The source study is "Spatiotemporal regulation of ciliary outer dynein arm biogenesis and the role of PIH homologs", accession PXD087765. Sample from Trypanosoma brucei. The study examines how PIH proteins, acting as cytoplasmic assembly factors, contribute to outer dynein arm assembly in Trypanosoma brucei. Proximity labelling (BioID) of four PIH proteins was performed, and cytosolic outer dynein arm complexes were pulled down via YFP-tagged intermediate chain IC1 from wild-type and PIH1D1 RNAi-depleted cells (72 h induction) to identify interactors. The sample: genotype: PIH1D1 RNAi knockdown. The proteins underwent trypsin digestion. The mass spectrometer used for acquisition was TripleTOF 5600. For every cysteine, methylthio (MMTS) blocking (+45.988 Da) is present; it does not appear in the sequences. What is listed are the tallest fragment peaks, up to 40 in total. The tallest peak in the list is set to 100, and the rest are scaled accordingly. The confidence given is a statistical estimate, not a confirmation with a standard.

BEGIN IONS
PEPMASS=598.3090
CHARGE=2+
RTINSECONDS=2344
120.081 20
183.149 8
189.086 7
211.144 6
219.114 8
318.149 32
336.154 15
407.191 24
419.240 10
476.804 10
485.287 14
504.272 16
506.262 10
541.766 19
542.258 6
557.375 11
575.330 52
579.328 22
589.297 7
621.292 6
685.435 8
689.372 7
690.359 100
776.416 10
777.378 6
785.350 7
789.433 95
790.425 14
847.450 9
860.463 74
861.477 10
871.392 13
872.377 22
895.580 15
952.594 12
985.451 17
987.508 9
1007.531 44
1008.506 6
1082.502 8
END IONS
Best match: TSFAVDGVMLR
Assignment confidence: 0.99
Chemical formula: C52H86N14O16S
Precursor mass error: -2.7 ppm
Explained intensity: 70%
Bonds covered: 6 of 10
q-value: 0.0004
Source protein: Anaphase-promoting complex subunit 4-like WD40 domain-containing protein (Tb11.02.3290, Q385K9)
Protein positions: 566-576
Protein's organism: Trypanosoma brucei
Neutral mass: 1194.603 Da
Stretches of unproven order: T1-S2, G7-V8, M9-R11
Identified fragments: 120.081 imm(F); 189.086 b2; 219.114 internal-FA; 318.149 b3-H2O; 336.154 b3; 407.191 b4; 419.240 y3; 504.272 y9^2; 506.262 b5; 575.330 y5; 589.297 prec-H2O^2; 621.292 b6; 690.359 y6; 777.378 b8; 789.433 y7; 790.425 y7 13C; 860.463 y8; 861.477 y8 13C; 1007.531 y9